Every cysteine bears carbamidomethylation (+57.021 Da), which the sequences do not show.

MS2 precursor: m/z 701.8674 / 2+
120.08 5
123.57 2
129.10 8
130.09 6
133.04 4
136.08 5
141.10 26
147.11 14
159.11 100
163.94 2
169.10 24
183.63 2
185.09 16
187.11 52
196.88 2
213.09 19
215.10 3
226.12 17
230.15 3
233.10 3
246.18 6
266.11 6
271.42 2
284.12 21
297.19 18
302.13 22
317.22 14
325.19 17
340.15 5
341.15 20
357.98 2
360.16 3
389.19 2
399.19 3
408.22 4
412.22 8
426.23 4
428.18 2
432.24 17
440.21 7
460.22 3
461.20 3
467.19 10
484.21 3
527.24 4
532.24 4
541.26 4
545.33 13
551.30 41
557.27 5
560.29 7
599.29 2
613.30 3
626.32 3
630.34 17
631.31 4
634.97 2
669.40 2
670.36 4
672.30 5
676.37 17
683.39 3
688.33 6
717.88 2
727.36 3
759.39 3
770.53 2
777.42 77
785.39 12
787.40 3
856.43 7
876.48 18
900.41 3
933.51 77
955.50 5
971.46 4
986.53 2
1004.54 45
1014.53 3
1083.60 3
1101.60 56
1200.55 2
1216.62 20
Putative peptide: SVDPAGVTMIDAVK, near certain
PTMs: none
Chemical formula: C60H103N15O21S
Precursor mass error: +2.1 ppm
Cleavages seen: 12 of 13
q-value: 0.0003
Cleavage: one end was not made by the enzyme
Stretches of unproven order: S1-V2
Peak identities:
ion	m/z
y1-H2O	129.10
y1-NH3	130.09
y1	147.11
a2	159.11
b2-H2O	169.10
int(DP-CO)	185.09
b2	187.11
int(DP)	213.09
int(VD)	215.10
int(PAG)	226.12
int(TM)	233.10
y2	246.18
b3-H2O	284.12
b3	302.13
y3	317.22
int(PAGV)	325.19
int(DPAG)	341.15
int(MID)	360.16
int(GVTM)	389.19
b4	399.19
int(PAGVT)	426.23
y4	432.24
int(TMID)	461.20
b6	527.24
y5	545.33
y11++	551.30
int(PAGVTM)	557.27
b7	626.32
y6	676.37
b8	727.36
y7	777.42
y8	876.48
y9	933.51
y10-H2O	986.53
y10	1004.54
y11	1101.60
y12	1216.62

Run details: Protease used: trypsin. Setup: Orbitrap Exploris 480, HCD.